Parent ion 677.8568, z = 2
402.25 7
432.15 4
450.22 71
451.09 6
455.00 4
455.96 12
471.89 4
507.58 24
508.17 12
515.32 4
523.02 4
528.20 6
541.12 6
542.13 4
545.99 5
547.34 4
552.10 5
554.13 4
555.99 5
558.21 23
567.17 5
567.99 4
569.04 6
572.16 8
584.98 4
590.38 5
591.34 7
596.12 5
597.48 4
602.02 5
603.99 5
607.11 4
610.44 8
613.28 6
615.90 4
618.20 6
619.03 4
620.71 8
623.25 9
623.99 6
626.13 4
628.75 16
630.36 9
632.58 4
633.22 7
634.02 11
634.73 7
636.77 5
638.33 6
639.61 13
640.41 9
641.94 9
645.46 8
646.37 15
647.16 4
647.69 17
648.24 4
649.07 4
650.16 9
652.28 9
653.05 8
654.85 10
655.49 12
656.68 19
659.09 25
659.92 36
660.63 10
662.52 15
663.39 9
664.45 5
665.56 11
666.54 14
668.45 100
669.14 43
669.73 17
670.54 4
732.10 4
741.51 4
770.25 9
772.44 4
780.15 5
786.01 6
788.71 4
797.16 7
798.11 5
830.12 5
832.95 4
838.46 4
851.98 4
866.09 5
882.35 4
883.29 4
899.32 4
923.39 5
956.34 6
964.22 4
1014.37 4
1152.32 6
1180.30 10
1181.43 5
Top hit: PNEDIVERNIR [99%]
Error: -0.8 ppm; Intensity explained: 31%; From protein: Immunoglobulin J chain (JCHAIN, P01591); Residues: 51-61; Species: Homo sapiens; Order taken from the database: P1-E3, V6-E7, N9-I10
Peak assignments:
402.25 y3+
450.22 y7++
455.96 b4+
507.58 y8++
552.10 b5-NH3+
558.21 y4+
569.04 b5+
650.16 b6-H2O+
668.45 precursor-H2O++
780.15 b7-NH3+
797.16 b7+
899.32 y7+
1014.37 y8+
1180.30 b10+
1181.43 b10+ iso1

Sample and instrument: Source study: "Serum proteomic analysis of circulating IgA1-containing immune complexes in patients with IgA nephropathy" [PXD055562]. This one is from Homo sapiens. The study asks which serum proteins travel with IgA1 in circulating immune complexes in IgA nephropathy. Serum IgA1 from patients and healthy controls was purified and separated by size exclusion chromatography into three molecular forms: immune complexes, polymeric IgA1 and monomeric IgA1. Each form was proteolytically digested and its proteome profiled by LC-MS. Protease used: trypsin. Run on LTQ Orbitrap Velos. Low-resolution MS/MS; allow 0.5 m/z on fragment masses.